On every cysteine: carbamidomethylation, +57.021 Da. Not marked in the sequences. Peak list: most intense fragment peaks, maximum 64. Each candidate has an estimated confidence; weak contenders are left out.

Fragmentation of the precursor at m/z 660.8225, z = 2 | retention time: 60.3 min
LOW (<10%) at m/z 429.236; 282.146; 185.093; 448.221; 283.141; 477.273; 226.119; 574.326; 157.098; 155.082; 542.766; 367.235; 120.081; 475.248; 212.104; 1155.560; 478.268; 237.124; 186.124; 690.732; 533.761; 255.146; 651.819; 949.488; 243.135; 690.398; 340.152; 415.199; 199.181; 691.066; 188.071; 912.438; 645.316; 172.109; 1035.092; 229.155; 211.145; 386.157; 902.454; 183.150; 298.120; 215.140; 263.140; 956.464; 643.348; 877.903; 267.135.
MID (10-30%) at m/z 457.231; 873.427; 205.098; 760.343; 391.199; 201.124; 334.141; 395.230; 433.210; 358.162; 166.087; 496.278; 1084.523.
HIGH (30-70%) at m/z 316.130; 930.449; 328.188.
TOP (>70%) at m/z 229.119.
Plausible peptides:
* SRLCQDLGPGAF [99%]
Monoisotopic mass: 1319.6292 Da
Matched intensity: 29%
Backbone bonds with an ion: 6 of 11
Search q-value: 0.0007
Measured neutral mass: 1319.630 Da
Assigned peaks: 166.087: y1; 237.124: y2; 391.199: y4; 448.221: y5; 645.316: b5; 760.343: b6; 873.427: b7; 930.449: b8; 1084.523: b10; 542.766: b10^2; 1155.560: b11; 912.438: b8-H2O; 533.761: b10-H2O^2; 902.454: a8; 651.819: precursor-H2O^2; 212.104: int GPG; 226.119: int PGA; 283.141: int GPGA; 120.081: imm. F

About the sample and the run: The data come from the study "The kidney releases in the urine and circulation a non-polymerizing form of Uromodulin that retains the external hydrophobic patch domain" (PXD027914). This sample is of Homo sapiens origin. Conditions of this sample: method: Orbitrap Fusion Lumos, chymotrypsin digest, EThcD. Proteolysis: chymotrypsin. Acquired with HCD fragmentation.